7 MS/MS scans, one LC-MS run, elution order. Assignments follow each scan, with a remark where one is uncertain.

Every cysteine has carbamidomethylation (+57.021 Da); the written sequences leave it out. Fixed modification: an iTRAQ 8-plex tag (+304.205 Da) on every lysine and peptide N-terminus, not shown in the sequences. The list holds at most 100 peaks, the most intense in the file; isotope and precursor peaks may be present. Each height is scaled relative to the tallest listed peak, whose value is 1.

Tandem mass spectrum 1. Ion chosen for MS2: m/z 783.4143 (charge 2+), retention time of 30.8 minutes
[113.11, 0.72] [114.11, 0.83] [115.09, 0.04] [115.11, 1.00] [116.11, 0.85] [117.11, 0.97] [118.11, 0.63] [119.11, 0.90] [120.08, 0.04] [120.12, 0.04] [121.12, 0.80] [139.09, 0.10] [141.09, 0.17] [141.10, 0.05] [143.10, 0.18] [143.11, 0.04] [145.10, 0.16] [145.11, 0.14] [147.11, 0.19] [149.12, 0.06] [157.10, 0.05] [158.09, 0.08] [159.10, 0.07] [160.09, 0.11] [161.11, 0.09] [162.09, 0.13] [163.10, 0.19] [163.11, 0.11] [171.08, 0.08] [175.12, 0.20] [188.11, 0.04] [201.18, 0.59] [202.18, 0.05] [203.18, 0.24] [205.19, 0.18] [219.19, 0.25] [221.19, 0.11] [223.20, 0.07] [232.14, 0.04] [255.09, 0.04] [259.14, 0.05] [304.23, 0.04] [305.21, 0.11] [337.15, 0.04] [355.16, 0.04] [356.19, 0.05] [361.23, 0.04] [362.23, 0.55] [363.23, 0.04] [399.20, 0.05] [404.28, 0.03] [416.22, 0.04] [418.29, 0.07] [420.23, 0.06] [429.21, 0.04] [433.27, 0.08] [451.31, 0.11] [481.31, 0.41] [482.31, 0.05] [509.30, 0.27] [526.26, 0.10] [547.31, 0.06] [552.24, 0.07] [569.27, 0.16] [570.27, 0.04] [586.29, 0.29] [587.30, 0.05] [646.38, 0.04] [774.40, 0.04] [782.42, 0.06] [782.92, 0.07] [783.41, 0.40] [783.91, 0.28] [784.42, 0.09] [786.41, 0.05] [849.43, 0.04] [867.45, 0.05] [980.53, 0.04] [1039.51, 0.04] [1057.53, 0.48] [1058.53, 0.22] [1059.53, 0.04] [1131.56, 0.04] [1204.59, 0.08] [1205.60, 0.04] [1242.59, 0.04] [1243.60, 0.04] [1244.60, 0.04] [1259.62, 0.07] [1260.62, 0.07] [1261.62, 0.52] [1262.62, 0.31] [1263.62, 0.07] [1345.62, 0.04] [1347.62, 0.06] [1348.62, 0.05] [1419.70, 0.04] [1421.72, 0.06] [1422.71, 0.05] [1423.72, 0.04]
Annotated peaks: 175.12 (y1), 232.14 (y2), 416.22 (y4), 586.29 (y6), 786.41 (y8), 1057.53 (y11), 1204.59 (y12), 362.23 (b1), 509.30 (b2), 867.45 (b6), 980.53 (b7), 158.09 (y1-NH3), 399.20 (y4-NH3), 569.27 (y6-NH3), 1039.51 (y11-H2O), 849.43 (b6-H2O), 481.31 (a2), 774.40 (parent-H2O++), 783.41 (parent++), 355.16 (int(P[Oxidation]GPS)), 305.21 (tag ion), 113.11 (tag reporter), 114.11 (tag reporter), 115.11 (tag reporter), 116.11 (tag reporter), 117.11 (tag reporter), 118.11 (tag reporter), 119.11 (tag reporter), 120.12 (tag reporter), 121.12 (tag reporter), 363.23 (b1 iso1), 482.31 (a2 iso1), 570.27 (y6-NH3 iso1), 587.30 (y6 iso1), 783.91 (parent++ iso1), 784.42 (parent++ iso2), 1058.53 (y11 iso1), 1059.53 (y11 iso2), 1205.60 (y12 iso1)
Interpretation: GFP[Oxidation]GTSLP[Oxidation]GPSGR (very likely)
Modified residues: oxidation on P3 and oxidation on P8; Chemical formula: C61[13C]7H108N19[15N]O22; Precursor mass error: -0.8 ppm; Order taken from the database: P3-T5, P8-G9, P10-S11

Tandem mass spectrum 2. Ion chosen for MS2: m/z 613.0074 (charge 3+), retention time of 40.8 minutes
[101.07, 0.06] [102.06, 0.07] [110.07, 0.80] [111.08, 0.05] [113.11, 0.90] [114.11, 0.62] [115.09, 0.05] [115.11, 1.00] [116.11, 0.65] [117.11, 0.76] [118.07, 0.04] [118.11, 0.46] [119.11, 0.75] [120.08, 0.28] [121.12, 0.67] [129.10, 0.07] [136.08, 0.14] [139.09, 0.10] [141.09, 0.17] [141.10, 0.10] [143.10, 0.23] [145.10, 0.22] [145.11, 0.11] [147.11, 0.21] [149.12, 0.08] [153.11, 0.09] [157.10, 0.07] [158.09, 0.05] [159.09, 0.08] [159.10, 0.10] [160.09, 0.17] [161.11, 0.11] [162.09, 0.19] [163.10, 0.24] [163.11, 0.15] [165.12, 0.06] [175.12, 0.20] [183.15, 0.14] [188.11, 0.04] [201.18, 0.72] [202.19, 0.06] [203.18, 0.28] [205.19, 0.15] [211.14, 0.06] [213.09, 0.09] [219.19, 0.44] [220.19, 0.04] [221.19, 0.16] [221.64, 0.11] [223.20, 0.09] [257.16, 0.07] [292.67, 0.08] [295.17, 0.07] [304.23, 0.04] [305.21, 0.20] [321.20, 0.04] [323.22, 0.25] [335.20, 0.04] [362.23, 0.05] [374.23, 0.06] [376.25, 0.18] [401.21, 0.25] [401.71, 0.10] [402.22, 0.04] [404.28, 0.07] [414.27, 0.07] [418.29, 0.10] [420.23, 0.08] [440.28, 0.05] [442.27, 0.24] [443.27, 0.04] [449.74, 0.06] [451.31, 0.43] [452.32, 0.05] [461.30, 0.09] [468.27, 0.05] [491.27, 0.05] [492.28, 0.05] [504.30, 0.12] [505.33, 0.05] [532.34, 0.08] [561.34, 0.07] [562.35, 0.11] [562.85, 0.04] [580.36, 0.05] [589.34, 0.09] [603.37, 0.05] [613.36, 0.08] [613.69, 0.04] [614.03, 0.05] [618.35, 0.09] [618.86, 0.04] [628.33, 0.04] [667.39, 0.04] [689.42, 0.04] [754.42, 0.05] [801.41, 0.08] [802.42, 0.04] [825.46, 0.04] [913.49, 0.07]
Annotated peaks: 451.31 (y1), 580.36 (y2), 667.39 (y3), 754.42 (y4), 825.46 (y5), 442.27 (b1), 221.64 (b1++), 589.34 (b2), 295.17 (b2++), 801.41 (b4), 401.21 (b4++), 449.74 (b5++), 562.35 (y2-H2O), 414.27 (a1), 561.34 (a2), 102.06 (immonium E), 110.07 (immonium H), 305.21 (tag ion), 113.11 (tag reporter), 114.11 (tag reporter), 115.11 (tag reporter), 116.11 (tag reporter), 117.11 (tag reporter), 118.11 (tag reporter), 119.11 (tag reporter), 121.12 (tag reporter), 111.08 (immonium H iso1), 401.71 (b4++ iso1), 443.27 (b1 iso1), 452.32 (y1 iso1), 802.42 (b4 iso1)
Interpretation: HFPDPLASSEK as its M+1 isotope (near certain)
Modified residues: only the fixed ones; Chemical formula: C69[13C]14H130N20[15N]2O24; Order taken from the database: P3-D4

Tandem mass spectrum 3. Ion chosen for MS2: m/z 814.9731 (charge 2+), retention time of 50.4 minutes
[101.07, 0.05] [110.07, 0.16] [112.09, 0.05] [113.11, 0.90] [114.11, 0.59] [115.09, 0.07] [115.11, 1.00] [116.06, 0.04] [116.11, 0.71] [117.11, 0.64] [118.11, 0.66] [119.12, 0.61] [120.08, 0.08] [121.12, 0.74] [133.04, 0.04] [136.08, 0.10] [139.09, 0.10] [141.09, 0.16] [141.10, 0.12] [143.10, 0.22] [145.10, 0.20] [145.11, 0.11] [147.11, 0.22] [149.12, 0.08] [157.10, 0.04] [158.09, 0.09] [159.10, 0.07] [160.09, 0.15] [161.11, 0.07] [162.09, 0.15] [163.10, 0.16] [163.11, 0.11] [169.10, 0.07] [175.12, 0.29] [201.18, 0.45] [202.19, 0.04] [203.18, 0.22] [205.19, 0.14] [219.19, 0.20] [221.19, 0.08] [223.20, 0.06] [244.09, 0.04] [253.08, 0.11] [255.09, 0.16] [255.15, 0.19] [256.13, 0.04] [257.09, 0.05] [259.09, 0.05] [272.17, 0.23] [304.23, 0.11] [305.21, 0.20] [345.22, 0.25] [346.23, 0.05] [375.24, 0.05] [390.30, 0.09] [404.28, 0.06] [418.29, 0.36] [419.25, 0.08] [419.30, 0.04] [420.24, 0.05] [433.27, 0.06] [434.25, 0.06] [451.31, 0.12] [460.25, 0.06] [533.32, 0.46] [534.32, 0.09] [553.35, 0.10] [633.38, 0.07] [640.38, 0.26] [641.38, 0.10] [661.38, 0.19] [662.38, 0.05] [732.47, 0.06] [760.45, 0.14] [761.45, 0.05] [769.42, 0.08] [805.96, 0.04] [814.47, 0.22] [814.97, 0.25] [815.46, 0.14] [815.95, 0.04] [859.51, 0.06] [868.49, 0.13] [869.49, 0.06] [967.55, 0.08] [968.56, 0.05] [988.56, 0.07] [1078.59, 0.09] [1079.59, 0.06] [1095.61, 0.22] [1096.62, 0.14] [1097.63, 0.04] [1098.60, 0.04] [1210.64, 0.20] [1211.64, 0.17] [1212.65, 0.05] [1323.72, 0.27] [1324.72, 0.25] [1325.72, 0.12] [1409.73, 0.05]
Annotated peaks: 175.12 (y1), 272.17 (y2), 553.35 (y5), 640.38 (y6), 769.42 (y7), 868.49 (y8), 967.55 (y9), 1095.61 (y10), 1210.64 (y11), 418.29 (b1), 533.32 (b2), 661.38 (b3), 760.45 (b4), 859.51 (b5), 988.56 (b6), 158.09 (y1-NH3), 255.15 (y2-NH3), 1078.59 (y10-NH3), 390.30 (a1), 633.38 (a3), 805.96 (parent-NH3++), 814.47 (parent++), 256.13 (int(SPA)), 101.07 (immonium Q), 112.09 (immonium R-NH3), 113.11 (tag reporter), 114.11 (tag reporter), 115.11 (tag reporter), 116.11 (tag reporter), 117.11 (tag reporter), 118.11 (tag reporter), 119.12 (tag reporter), 121.12 (tag reporter), 419.30 (b1 iso1), 534.32 (b2 iso1), 641.38 (y6 iso1), 662.38 (b3 iso1), 761.45 (b4 iso1), 814.97 (parent++ iso1), 815.46 (parent++ iso2), 869.49 (y8 iso1), 968.56 (y9 iso1), 1096.62 (y10 iso1), 1097.63 (y10 iso2), 1211.64 (y11 iso1), 1212.65 (y11 iso2)
Interpretation: LDQVVESPAIPR as its M+1 isotope (near certain)
Modified residues: only the fixed ones; Chemical formula: C65[13C]7H122N19[15N]O22; Order taken from the database: P8-I10

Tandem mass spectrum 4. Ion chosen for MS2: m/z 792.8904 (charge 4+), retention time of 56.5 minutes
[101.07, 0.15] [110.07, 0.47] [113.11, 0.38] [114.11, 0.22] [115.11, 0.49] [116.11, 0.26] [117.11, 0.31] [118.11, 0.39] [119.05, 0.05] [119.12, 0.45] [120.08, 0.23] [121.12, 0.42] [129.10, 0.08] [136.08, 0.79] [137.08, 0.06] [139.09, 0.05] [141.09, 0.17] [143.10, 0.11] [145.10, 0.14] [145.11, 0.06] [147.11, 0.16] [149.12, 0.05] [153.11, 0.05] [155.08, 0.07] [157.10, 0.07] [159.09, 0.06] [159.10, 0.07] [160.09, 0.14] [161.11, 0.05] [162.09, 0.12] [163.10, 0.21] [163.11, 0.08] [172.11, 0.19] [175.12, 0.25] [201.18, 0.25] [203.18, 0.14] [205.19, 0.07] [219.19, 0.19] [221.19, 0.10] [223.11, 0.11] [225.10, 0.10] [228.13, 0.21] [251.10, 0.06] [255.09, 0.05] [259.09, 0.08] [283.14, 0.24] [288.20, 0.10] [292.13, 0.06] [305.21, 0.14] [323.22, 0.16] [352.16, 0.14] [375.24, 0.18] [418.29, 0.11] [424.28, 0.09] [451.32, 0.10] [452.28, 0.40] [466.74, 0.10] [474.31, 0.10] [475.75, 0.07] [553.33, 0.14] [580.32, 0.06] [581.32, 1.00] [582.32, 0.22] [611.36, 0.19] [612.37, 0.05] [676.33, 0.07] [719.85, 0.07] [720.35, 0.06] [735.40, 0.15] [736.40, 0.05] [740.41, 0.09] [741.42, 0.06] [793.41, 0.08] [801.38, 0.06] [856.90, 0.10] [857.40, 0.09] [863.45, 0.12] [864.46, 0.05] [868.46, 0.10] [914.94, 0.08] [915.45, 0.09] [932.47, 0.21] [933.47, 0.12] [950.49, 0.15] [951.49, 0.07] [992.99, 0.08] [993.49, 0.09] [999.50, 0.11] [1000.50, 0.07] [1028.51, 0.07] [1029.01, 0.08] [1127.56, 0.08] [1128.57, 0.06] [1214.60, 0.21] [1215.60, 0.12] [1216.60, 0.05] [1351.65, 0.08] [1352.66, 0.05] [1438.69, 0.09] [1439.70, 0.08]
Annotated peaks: 175.12 (y1), 288.20 (y2), 375.24 (y3), 474.31 (y4), 611.36 (y5), 740.41 (y6), 868.46 (y7), 999.50 (y8), 1127.56 (y9), 1214.60 (y10), 1351.65 (y11), 676.33 (y11++), 1438.69 (y12), 719.85 (y12++), 801.38 (y13++), 914.94 (y15++), 992.99 (y17++), 1028.51 (y18++), 452.28 (b1), 581.32 (b2), 735.40 (b4), 863.45 (b5), 950.49 (b6), 856.90 (y14-NH3++), 932.47 (b6-H2O), 424.28 (a1), 553.33 (a2), 129.10 (int(GV-CO)), 155.08 (int(PG)), 157.10 (int(GV)), 223.11 (int(SY-CO)), 225.10 (int(SH)), 228.13 (int(VQ)), 251.10 (int(SY)), 283.14 (int(PGQ)), 292.13 (int(QY)), 101.07 (immonium Q), 110.07 (immonium H), 136.08 (immonium Y), 113.11 (tag reporter), 114.11 (tag reporter), 115.11 (tag reporter), 116.11 (tag reporter), 117.11 (tag reporter), 118.11 (tag reporter), 119.12 (tag reporter), 121.12 (tag reporter), 137.08 (immonium Y iso1), 582.32 (b2 iso1), 612.37 (y5 iso1), 720.35 (y12++ iso1), 736.40 (b4 iso1), 741.42 (y6 iso1), 857.40 (y14-NH3++ iso1), 864.46 (b5 iso1), 915.45 (y15++ iso1), 933.47 (b6-H2O iso1), 951.49 (b6 iso1), 993.49 (y17++ iso1), 1000.50 (y8 iso1), 1029.01 (y18++ iso1), 1128.57 (y9 iso1), 1215.60 (y10 iso1), 1216.60 (y10 iso2), 1352.66 (y11 iso1), 1439.70 (y12 iso1)
Interpretation: FEPGQSYAGVVQYSHSQMQEHVSLR (near certain)
Modified residues: only the fixed ones; Chemical formula: C132[13C]7H210N39[15N]O43S; Precursor mass error: -2.4 ppm; Order taken from the database: P3-G4, G9-V10, V11-Q12

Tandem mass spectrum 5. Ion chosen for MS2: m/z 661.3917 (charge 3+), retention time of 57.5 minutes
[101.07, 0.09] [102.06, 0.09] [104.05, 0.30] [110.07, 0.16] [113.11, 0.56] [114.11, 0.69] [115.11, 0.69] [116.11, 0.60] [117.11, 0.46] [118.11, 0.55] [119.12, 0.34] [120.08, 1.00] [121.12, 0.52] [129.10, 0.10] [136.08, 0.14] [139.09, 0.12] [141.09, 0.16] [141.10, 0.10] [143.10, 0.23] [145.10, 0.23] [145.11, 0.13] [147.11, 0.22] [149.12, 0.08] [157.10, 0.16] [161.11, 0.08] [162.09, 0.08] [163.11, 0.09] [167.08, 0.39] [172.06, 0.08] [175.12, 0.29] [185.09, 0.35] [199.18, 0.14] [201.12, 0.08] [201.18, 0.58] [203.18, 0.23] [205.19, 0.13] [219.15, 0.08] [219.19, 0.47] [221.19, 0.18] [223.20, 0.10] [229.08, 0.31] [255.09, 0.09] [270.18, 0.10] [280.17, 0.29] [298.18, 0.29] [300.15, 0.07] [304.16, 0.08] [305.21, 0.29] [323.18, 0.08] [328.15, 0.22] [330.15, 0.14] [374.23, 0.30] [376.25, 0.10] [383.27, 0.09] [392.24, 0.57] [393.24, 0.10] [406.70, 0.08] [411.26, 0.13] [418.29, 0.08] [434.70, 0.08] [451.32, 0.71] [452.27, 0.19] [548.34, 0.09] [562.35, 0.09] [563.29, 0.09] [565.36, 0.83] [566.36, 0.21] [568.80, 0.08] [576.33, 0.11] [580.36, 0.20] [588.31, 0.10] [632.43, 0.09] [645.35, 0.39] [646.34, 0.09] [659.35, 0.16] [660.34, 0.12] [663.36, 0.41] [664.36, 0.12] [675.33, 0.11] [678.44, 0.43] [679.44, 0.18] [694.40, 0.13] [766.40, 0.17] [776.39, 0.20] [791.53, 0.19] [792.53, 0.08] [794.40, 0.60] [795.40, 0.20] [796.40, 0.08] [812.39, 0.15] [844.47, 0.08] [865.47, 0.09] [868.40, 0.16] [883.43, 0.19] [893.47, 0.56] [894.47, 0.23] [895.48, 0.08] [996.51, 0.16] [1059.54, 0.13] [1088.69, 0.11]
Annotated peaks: 451.32 (y1), 565.36 (y2), 678.44 (y3), 791.53 (y4), 1088.69 (y7), 392.24 (b1), 576.33 (b3), 663.36 (b4), 794.40 (b5), 893.47 (b6), 645.35 (b4-H2O), 776.39 (b5-H2O), 1059.54 (b8-H2O), 766.40 (a5), 865.47 (a6), 280.17 (int(PSI-H2O)), 298.18 (int(PSI)), 411.26 (int(PSIL)), 104.05 (immonium M), 305.21 (tag ion), 113.11 (tag reporter), 114.11 (tag reporter), 115.11 (tag reporter), 116.11 (tag reporter), 117.11 (tag reporter), 118.11 (tag reporter), 119.12 (tag reporter), 121.12 (tag reporter), 393.24 (b1 iso1), 566.36 (y2 iso1), 664.36 (b4 iso1), 792.53 (y4 iso1), 795.40 (b5 iso1), 796.40 (b5 iso2), 894.47 (b6 iso1), 895.48 (b6 iso2)
Interpretation: SPSSMVPSILINK as its M+1 isotope (near certain)
Modified residues: only the fixed ones; Chemical formula: C74[13C]14H153N21[15N]2O25S; Order taken from the database: P2-S3, P7-I9

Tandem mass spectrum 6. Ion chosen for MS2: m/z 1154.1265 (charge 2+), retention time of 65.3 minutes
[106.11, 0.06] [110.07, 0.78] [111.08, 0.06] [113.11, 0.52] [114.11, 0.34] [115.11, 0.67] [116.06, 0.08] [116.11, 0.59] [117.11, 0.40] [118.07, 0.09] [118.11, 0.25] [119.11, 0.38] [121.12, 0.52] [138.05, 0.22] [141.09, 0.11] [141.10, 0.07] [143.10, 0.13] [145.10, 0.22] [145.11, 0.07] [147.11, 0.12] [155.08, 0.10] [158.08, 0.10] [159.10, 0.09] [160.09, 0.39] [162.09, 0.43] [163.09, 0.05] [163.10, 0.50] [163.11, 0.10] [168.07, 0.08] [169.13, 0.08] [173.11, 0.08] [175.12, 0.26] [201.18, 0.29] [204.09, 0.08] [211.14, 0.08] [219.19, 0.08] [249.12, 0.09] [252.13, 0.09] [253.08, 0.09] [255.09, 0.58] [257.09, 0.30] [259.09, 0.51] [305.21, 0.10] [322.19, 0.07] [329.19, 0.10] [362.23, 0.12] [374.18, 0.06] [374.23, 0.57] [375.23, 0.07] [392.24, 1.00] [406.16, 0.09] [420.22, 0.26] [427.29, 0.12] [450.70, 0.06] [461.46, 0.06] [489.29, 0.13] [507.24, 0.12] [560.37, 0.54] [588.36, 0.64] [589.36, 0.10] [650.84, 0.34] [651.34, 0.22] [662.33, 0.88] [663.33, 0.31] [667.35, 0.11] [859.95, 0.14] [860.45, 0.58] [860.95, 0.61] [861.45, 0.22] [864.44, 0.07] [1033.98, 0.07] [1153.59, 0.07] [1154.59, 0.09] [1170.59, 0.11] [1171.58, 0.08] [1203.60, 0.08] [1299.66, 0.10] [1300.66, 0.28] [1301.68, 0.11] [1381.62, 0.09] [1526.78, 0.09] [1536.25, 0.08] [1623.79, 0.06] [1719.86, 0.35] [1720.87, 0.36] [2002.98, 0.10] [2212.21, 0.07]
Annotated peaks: 175.12 (y1), 329.19 (y3), 864.44 (y7), 1203.60 (y10), 1300.66 (y11), 650.84 (y11++), 1719.86 (y16), 860.45 (y16++), 392.24 (b1), 489.29 (b2), 588.36 (b3), 560.37 (a3), 252.13 (int(PPG)), 420.22 (int(PPGPA)), 113.11 (tag reporter), 114.11 (tag reporter), 115.11 (tag reporter), 116.11 (tag reporter), 117.11 (tag reporter), 118.11 (tag reporter), 119.11 (tag reporter), 121.12 (tag reporter), 651.34 (y11++ iso1), 860.95 (y16++ iso1), 861.45 (y16++ iso2), 1301.68 (y11 iso1), 1720.87 (y16 iso1)
Interpretation: SPVPPGPAPPLQ[Deamidated]FYPQGPR (toss-up) / SPVPPGPAPPLQFYPQ[Deamidated]GPR (long shot)
The fragments leave the site open.

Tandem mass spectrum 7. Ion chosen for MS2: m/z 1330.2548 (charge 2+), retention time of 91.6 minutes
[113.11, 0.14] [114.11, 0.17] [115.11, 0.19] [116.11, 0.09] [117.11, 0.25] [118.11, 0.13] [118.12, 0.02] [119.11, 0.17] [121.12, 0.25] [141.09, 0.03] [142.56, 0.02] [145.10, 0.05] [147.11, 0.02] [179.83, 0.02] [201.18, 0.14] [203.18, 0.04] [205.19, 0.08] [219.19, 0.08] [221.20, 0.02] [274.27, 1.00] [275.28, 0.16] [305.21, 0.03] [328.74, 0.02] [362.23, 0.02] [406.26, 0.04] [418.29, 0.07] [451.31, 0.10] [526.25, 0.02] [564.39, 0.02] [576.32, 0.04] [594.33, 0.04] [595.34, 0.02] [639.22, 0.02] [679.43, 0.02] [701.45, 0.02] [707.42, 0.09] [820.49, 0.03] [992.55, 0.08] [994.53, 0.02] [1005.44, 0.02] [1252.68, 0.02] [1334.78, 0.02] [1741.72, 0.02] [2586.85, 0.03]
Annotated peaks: 451.31 (y1), 564.39 (y2), 406.26 (b1), 594.33 (b3), 707.42 (b4), 820.49 (b5), 992.55 (b7), 576.32 (b3-H2O), 679.43 (a4), 305.21 (tag ion), 113.11 (tag reporter), 114.11 (tag reporter), 115.11 (tag reporter), 116.11 (tag reporter), 117.11 (tag reporter), 118.11 (tag reporter), 118.12 (tag reporter), 119.11 (tag reporter), 121.12 (tag reporter), 595.34 (b3 iso1)
Interpretation: TSTILGDITSIPELADYIK as its M+1 isotope (very likely)
Modified residues: only the fixed ones; Chemical formula: C106[13C]14H200N26[15N]2O38; Order taken from the database: S2-T3, G6-D7, I8-Y17

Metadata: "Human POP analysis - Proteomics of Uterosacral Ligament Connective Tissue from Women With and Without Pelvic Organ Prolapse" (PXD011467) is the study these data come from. The sample derives from Homo sapiens. Experimental condition: material: uterosacral ligament connective tissue. Digestion enzyme: trypsin. Source instrument: Q Exactive.